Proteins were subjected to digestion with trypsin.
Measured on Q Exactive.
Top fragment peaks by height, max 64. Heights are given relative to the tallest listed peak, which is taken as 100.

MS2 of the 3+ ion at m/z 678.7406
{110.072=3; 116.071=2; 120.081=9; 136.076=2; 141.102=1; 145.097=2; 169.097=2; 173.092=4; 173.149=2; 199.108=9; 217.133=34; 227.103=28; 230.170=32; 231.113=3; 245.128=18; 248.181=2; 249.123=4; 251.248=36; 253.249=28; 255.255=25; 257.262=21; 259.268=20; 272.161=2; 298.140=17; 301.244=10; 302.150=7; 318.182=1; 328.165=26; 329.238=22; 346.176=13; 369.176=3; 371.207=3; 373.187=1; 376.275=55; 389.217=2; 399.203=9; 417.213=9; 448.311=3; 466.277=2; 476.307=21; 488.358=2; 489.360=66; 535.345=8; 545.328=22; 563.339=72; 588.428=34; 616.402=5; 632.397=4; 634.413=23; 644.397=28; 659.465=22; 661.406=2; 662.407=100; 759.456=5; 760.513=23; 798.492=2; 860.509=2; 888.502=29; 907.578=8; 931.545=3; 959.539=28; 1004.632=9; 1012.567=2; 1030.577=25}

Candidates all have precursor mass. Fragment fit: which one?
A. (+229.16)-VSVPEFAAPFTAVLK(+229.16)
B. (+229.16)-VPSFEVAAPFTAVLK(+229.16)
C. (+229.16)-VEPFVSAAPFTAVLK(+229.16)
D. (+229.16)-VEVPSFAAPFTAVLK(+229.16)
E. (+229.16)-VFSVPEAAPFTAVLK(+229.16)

E
The b and y ions that match come to 11 for A, 11 for B, 11 for C, 11 for D and 15 for E.

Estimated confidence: 0.99
Interpreted peaks: imm. F at 120.081 | AP-CO internal at 141.102 | TA-CO internal at 145.097 | AP internal at 169.097 | TA internal at 173.092 | PE-CO internal at 199.108 | PF-CO internal at 217.133 | PE internal at 227.103 | tag ion at 230.170 | FT-H2O internal at 231.113 | PF internal at 245.128 | FT internal at 249.123 | TAV internal at 272.161 | PEA internal at 298.140 | a1 at 301.244 | PFT-H2O internal at 328.165 | b1 at 329.238 | PFT internal at 346.176 | PEAA internal at 369.176 | y1 at 376.275 | APFT internal at 417.213 | a2 at 448.311 | b2 at 476.307 | y2 at 489.360 | a3 at 535.345 | b3-H2O at 545.328 | b3 at 563.339 | y3 at 588.428 | a4 at 634.413 | b4-H2O at 644.397 | y4 at 659.465 | b4 at 662.407 | b5 at 759.456 | y5 at 760.513 | a6 at 860.509 | b6 at 888.502 | y6 at 907.578 | a7 at 931.545 | b7 at 959.539 | y7 at 1004.632 | b8-H2O at 1012.567 | b8 at 1030.577